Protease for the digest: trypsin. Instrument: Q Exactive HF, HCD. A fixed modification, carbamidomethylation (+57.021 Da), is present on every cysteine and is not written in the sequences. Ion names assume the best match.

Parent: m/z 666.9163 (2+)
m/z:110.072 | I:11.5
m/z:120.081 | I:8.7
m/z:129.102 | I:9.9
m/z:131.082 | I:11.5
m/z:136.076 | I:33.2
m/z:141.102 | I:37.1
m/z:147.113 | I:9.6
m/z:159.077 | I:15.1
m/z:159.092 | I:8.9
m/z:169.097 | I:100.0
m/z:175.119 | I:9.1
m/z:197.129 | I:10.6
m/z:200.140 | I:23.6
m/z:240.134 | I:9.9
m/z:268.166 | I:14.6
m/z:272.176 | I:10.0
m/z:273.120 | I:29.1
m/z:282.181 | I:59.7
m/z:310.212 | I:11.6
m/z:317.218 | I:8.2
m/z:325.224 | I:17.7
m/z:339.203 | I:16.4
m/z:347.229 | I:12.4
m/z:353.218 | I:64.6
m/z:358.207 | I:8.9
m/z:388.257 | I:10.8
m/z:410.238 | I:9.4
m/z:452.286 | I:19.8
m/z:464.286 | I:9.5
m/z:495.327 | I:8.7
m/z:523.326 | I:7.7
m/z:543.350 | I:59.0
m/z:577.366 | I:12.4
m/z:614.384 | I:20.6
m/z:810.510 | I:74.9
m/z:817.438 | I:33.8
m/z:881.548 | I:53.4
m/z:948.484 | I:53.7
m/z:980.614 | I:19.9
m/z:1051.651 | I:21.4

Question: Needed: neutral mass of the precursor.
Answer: Using (m/z − 1.00728) × 2, the mass is 1331.818 Da.

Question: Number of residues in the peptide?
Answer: Residue count: 14.

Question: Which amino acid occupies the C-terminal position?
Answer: Lysine (K)

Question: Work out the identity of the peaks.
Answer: y(1) +K = 147.113; y(3) +LS = 347.229; y(5) +PV = 543.350; y(6) +A = 614.384; y(8) +PV = 810.510; y(9) +A = 881.548; y(10) +V = 980.614; y(11) +A = 1051.651; b(2) +PA = 169.097; b(3) +I = 282.181; b(4) +A = 353.218; b(5) +V = 452.286; b(6) +A = 523.326; y(1)-H2O = 129.102; a(2) = 141.102; a(4) = 325.224; a(6) = 495.327; internal PV = 197.129; internal VAP = 268.166; internal PVL = 310.212; internal AVAP = 339.203; internal PVAPV = 464.286

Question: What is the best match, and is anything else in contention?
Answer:
#1 PAIAVAPVAPVLSK: 99%

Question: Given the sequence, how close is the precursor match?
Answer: Expected m/z 666.9161; deviation +0.3 ppm.

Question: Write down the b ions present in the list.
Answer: b2, b3, b4, b5 and b6.

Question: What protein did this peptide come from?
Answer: Cuticular protein 76Bd, isoform C (Cpr76Bd, M9PFX4), residues 786 to 799 (other genes whose proteins hold it: 1).

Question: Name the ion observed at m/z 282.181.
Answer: The peak at m/z 282.181 is the ion b(3), which here means the first 3 residues (PAI), charge 1+.